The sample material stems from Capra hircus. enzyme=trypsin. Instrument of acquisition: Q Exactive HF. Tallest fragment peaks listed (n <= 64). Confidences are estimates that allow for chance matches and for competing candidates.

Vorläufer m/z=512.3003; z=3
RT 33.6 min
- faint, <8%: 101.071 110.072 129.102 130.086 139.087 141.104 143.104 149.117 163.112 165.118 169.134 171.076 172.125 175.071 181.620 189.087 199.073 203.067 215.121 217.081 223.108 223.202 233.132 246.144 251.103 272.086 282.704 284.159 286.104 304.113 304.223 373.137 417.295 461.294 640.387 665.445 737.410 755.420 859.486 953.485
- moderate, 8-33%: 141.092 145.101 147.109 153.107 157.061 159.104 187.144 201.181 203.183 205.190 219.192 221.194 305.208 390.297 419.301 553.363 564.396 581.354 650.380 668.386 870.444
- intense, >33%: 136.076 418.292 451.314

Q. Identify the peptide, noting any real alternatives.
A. (itraq8)-IYSSDTIK(itraq8)
ID confidence: 99%
Alternatives: none

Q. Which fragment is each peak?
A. 451.314 (y_1); 564.396 (y_2); 282.704 (y_2²⁺); 665.445 (y_3); 418.292 (b_1); 581.354 (b_2); 668.386 (b_3); 755.420 (b_4); 870.444 (b_5); 650.380 (b_3-H2O); 737.410 (b_4-H2O); 953.485 (b_6-H2O); 390.297 (a_1); 553.363 (a_2); 640.387 (a_3); 157.061 (internal-SS-H2O); 175.071 (internal-SS); 189.087 (internal-DT-CO); 217.081 (internal-DT); 223.108 (internal-YS-CO); 251.103 (internal-YS); 286.104 (internal-SDT-H2O); 304.113 (internal-SDT); 136.076 (imm. Y); 305.208 (cleaved tag)